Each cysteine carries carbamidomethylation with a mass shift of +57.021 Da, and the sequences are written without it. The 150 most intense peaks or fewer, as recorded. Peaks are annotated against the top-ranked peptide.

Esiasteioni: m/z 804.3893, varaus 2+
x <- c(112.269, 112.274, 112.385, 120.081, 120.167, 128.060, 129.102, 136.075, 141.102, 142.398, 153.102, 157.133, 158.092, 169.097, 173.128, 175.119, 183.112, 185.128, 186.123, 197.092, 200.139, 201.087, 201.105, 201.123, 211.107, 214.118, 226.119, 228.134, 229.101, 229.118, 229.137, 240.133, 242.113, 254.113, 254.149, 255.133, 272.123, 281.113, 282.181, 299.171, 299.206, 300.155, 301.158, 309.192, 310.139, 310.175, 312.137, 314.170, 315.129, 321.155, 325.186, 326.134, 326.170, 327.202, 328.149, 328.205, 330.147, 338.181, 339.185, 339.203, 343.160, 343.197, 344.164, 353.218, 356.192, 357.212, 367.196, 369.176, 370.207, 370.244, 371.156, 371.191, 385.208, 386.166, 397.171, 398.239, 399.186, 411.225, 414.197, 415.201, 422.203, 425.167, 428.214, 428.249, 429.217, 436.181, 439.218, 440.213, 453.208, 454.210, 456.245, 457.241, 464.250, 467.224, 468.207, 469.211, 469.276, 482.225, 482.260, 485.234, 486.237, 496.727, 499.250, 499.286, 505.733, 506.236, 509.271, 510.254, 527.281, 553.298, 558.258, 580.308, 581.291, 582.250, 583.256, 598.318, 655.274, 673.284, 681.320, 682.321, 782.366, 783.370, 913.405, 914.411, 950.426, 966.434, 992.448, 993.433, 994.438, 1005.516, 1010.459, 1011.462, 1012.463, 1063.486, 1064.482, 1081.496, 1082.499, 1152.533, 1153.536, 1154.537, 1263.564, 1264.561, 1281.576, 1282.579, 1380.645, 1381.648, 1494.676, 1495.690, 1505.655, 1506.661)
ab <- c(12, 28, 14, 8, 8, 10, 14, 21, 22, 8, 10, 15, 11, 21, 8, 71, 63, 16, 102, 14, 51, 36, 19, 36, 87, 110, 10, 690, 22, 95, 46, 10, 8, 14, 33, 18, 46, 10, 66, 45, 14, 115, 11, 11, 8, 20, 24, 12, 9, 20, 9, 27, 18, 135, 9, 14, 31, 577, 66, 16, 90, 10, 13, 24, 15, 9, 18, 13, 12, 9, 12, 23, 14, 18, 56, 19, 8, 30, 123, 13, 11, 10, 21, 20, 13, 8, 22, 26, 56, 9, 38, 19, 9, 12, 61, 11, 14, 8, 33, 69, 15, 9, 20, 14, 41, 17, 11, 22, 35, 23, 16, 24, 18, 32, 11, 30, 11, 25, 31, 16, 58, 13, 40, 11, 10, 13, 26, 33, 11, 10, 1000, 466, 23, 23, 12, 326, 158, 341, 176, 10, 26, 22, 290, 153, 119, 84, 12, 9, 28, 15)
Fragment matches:
175.119  y1
338.181  y2
453.208  y3
582.250  y4
681.320  y5
782.366  y6
913.405  y7
1010.459  y8
505.733  y8^2
1081.496  y9
1152.533  y10
1281.576  y11
1380.645  y12
1494.676  y13
228.134  b2
327.202  b3
456.245  b4
527.281  b5
598.318  b6
158.092  y1-17
321.155  y2-17
436.181  y3-17
992.448  y8-18
993.433  y8-17
496.727  y8-18^2
1063.486  y9-18
1263.564  y11-18
211.107  b2-17
309.192  b3-18
310.175  b3-17
439.218  b4-17
509.271  b5-18
510.254  b5-17
580.308  b6-18
581.291  b6-17
200.139  a2
299.206  a3
428.249  a4
499.286  a5
141.102  int. AP-28
169.097  int. AP
173.128  int. TV-28
183.112  int. TV-18
186.123  int. NV-28
201.087  int. EA
201.105  int. PM-28
201.123  int. TV
214.118  int. NV
229.101  int. PM
229.118  int. VE
240.133  int. AAP
254.113  int. EAA-18
272.123  int. EAA
300.155  int. VEA
312.137  int. PMT-18
330.147  int. PMT
343.160  int. NVE
369.176  int. EAAP
371.191  int. VEAA
414.197  int. NVEA
429.217  int. PMTV
558.258  int. PMTVE
673.284  int. PMTVED
136.075  immonium Y
229.137  b2 iso1
301.158  int. VEA iso1
328.205  b3 iso1
339.185  y2 iso1
344.164  int. NVE iso1
415.201  int. NVEA iso1
454.210  y3 iso1
506.236  y8^2 iso1
583.256  y4 iso1
682.321  y5 iso1
783.370  y6 iso1
914.411  y7 iso1
994.438  y8-17 iso1
1011.462  y8 iso1
1012.463  y8 iso2
1064.482  y9-18 iso1
1082.499  y9 iso1
1153.536  y10 iso1
1154.537  y10 iso2
1264.561  y11-18 iso1
1282.579  y11 iso1
1381.648  y12 iso1
1495.690  y13 iso1
Assignment: INVEAAPMTVEDYR [near certain, 99%]
Modifications: none
Chemical formula: C69H110N18O24S
Monoisotopic mass: 1606.7661 Da
Intensity explained: 86%
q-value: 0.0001
Protein: Biotin and thiamin synthesis associated (Cthe_0654, A3DD60)
Location: 162-175
Neutral mass: 1606.764 Da
Residues the ladder does not order: none

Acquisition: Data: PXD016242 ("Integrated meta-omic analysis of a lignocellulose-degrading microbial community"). The sample: organism: SEM1b microbial consortium (Ruminiclostridium thermocellum, Coprothermobacter proteolyticus, Methanothermobacter thermautotrophicus and others); material: cells from culture; medium: spruce cellulose medium; time: 18 h. The digesting enzyme was trypsin. Spectra from Q Exactive, fragmentation method HCD.